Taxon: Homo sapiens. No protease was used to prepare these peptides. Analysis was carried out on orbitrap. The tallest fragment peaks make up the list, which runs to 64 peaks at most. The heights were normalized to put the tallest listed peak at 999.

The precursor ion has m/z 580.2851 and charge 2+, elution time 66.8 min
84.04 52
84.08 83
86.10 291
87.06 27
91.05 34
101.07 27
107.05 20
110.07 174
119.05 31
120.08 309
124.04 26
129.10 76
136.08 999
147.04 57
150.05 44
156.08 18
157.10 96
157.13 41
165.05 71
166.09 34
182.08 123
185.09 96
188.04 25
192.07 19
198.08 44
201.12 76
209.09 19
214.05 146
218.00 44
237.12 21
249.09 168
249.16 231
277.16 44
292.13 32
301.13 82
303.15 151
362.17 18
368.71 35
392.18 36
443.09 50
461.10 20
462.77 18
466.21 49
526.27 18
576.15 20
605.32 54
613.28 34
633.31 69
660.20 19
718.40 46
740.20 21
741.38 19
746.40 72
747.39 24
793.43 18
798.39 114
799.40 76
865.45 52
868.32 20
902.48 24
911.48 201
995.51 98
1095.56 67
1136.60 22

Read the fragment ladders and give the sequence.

In neutral form, the 2+ precursor at m/z 580.2851 has a mass of 1158.556 Da.

Take water plus a proton (19.018) as the start and read the y series from the C-terminus:
y1 166.09: +147.07 = F
y2 303.15: +137.06 = H
y3 466.21: +163.06 = Y
y4 613.28: +147.07 = F
y5 741.38: +128.10 = K
y6 798.39: +57.01 = G
y7 911.48: +113.09 = L/I
Difference between MH+ and the last y ion: 248.08 = a gap (could be M(+15.99) + T, in either order)

With a proton (1.007) as the starting point, the b ladder from the N-terminus reads:
b2 249.09: +248.08 = a gap (could be M(+15.99) + T, in either order)
b3 362.17: +113.08 = L/I

Partial sequence: {248.08}LGKFYHF. Read L as L or I.

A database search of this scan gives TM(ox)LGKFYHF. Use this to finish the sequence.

TM(ox) weighs 248.083, for the gap of 248.08.
The whole peptide comes to 1158.553 Da, against 1158.556 measured.

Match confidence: firm, 99%
Interpreted peaks:
mz,ion
84.08,Imm-K-NH3
86.10,Imm-L/I
110.07,Imm-H
120.08,Imm-F
136.08,Imm-Y
166.09,y1
185.09,b2-CH4SO
249.09,b2
301.13,internal YH
303.15,y2
362.17,b3
466.21,y3
613.28,y4
741.38,y5
793.43,b7-CH4SO
798.39,y6
911.48,y7